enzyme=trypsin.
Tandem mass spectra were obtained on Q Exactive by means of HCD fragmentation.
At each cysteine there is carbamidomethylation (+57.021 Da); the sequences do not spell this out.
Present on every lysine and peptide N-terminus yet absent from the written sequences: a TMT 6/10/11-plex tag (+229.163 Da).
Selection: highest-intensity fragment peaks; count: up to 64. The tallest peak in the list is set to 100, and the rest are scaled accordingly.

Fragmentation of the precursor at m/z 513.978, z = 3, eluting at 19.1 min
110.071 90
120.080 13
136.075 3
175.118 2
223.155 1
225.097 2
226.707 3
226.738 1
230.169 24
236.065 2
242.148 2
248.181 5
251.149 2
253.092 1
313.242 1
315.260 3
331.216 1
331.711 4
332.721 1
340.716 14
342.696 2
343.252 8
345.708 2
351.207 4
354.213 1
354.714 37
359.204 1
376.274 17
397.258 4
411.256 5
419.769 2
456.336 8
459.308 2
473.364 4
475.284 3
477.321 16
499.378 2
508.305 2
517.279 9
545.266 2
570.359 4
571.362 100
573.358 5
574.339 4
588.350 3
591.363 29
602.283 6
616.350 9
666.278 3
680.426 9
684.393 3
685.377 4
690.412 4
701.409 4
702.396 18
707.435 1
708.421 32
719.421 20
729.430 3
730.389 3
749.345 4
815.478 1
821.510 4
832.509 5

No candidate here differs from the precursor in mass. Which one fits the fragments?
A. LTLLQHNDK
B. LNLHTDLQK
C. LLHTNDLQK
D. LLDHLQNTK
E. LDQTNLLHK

D
Series b and y, matched ions: 2 for A, 5 for B, 3 for C, 13 for D and 2 for E.

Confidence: 99%
Peak assignments: 110.07 [immonium H], 223.16 [int HL-CO], 225.10 [int DH-CO], 230.17 [intact tag], 242.15 [int LQ], 251.15 [int HL], 253.09 [int DH], 315.26 [a1+], 343.25 [b1+], 345.71 [b4-H2O++], 351.21 [y4-H2O++], 354.71 [b4++], 376.27 [y1+], 411.26 [b5++], 456.34 [b2+], 459.31 [y2-H2O+], 475.28 [b6++], 477.32 [y2+], 508.31 [precursor-NH3+++], 571.36 [b3+], 573.36 [y3-H2O+], 574.34 [y3-NH3+], 591.36 [y3+], 680.43 [a4+], 690.41 [b4-H2O+], 701.41 [y4-H2O+], 702.40 [y4-NH3+], 708.42 [b4+], 719.42 [y4+], 815.48 [y5-NH3+], 821.51 [b5+], 832.51 [y5+]